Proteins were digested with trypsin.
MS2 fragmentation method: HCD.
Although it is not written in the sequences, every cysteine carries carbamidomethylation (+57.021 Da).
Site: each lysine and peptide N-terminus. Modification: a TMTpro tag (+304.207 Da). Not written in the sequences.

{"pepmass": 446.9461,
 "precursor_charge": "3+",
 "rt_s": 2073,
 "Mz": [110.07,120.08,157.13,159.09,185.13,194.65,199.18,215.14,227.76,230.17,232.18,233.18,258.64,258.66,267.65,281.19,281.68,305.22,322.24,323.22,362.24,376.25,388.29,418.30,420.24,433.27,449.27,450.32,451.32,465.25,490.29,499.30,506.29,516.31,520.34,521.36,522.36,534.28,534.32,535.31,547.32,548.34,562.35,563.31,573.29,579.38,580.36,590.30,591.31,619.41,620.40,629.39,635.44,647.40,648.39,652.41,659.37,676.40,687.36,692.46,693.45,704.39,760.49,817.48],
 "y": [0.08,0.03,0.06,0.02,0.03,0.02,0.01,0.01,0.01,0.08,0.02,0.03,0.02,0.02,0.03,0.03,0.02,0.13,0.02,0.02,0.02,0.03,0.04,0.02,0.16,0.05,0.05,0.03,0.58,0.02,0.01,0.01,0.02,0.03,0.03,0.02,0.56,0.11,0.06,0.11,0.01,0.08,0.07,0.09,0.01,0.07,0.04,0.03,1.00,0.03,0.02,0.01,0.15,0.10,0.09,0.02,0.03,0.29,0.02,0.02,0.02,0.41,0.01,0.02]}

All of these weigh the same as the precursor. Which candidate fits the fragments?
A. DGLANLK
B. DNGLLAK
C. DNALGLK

B; DNGLLAK.

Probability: 0.99
What each peak is: 591.31 b3 | 451.32 y1 | 522.36 y2 | 704.39 b4 | 676.40 a4 | 420.24 b1 | 635.44 y3 | 305.22 cleaved tag | 534.28 b2 | 563.31 a3 | 157.13 internal-LA-CO | 185.13 internal-LA | 687.36 b4-NH3 | 817.48 b5 | 506.29 a2 | 573.29 b3-H2O